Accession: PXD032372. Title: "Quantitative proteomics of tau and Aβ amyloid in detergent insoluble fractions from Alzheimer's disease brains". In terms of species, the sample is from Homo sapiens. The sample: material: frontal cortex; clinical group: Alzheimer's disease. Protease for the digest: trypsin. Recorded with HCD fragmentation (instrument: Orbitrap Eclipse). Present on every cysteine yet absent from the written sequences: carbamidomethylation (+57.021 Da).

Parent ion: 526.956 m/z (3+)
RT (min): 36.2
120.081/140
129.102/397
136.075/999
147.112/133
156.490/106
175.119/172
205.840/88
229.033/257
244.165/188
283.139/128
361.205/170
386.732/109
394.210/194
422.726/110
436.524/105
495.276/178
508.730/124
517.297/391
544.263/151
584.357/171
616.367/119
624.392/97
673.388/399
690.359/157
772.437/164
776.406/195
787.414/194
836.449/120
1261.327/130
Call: RVQSLHAPPSSMIR (0.90)
Formula: C67H115N23O19S
Calculated mass: 1577.8460 Da
Source protein: Rho GTPase-activating protein 32 (ARHGAP32, A7KAX9)
Protein's organism: Homo sapiens
Peak identities: 120.081: b(2)-NH3++, 175.119: y(1), 361.205: b(6)++, 394.210: y(7)++, 584.357: b(5), 690.359: y(6), 787.414: y(7)